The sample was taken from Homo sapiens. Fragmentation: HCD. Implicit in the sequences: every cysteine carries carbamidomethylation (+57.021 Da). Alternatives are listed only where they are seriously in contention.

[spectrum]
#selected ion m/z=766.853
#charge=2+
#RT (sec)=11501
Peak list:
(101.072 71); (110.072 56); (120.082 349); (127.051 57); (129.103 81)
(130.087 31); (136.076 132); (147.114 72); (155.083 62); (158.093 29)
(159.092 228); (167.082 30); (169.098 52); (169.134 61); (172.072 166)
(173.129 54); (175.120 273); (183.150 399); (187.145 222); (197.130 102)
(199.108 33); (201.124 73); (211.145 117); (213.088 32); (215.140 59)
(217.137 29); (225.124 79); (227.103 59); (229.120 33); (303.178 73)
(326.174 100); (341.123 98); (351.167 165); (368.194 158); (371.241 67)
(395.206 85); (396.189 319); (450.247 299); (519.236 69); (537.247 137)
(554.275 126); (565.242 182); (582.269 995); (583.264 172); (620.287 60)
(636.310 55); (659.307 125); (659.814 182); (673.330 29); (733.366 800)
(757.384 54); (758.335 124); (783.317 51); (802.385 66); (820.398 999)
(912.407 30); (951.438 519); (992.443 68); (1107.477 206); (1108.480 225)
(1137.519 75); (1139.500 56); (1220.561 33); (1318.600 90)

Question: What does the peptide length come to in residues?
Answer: The peptide is 13 residues long.

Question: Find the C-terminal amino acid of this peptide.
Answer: Arginine [R].

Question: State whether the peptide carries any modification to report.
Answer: Yes. Modification list: cyclisation to pyroglutamate on the N-terminus.

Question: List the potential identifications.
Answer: (pyro)-QLGNWMSPADFQR
Estimated confidence: very strong

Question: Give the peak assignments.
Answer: immonium Q 101.072, immonium F 120.082, y1-NH3 158.093, immonium W 159.092, int PA 169.098, int GN 172.072, y1 175.120, a2 197.130, b2 225.124, y2 303.178, a4 368.194, b4 396.189, y3 450.247, a5 554.275, b5-NH3 565.242, b5 582.269, y5 636.310, y6 733.366, precursor-NH3²⁺ 758.335, b7-NH3 783.317, y7-H2O 802.385, y7 820.398, y8 951.438, y9 1137.519

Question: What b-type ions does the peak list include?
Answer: b2, b4 and b5.

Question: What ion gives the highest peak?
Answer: m/z: 820.398 | Ion: y7 | Description: the last 7 residues (SPADFQR), charge 1+

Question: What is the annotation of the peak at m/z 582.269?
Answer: m/z 582.269 is identified as b5, representing the first 5 residues (QLGNW), charge 1+.

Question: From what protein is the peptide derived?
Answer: Phosphoenolpyruvate carboxykinase [GTP], mitochondrial (PCK2, Q16822), residues 130 to 142.